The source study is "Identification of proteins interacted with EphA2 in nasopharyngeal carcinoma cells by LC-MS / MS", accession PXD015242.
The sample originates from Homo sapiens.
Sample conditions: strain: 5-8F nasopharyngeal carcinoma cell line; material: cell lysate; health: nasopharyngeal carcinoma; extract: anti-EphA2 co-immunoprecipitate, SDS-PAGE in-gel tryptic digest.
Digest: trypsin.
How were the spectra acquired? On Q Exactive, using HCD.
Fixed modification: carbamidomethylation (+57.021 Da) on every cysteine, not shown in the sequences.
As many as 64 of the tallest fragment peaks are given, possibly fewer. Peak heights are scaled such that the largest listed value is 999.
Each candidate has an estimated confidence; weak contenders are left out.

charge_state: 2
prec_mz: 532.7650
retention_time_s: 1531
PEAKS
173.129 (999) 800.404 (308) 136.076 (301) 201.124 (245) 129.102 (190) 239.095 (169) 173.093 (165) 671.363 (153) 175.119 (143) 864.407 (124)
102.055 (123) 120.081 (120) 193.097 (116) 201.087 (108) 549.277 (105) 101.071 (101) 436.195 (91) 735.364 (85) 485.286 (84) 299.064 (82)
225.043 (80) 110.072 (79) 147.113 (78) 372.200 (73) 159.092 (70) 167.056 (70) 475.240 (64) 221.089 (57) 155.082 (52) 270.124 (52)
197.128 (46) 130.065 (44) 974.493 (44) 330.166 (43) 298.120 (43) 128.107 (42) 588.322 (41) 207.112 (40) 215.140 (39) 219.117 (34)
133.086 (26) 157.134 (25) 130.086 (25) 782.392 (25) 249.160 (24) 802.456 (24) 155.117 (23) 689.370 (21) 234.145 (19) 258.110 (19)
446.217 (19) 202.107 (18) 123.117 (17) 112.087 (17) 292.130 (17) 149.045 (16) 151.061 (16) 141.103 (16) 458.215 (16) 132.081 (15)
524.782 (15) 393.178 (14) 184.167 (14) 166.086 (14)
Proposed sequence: TVEWLNM[+15.9949]R 99%
PTMs: oxidation on M7
Elemental formula: C46H73N13O14S
Precursor mass error: +3.2 ppm
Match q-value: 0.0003
Residues the ladder does not order: T1-V2, N6-M7
Peak identities: imm. E 102.055 | imm. R-NH3 112.087 | imm. W 159.092 | a2 173.129 | y1 175.119 | b2 201.124 | b3 330.166 | y3-CH4SO 372.200 | y3 436.195 | y4-CH4SO 485.286 | y4 549.277 | y5-CH4SO 671.363 | y5 735.364 | y6-CH4SO 800.404 | y6 864.407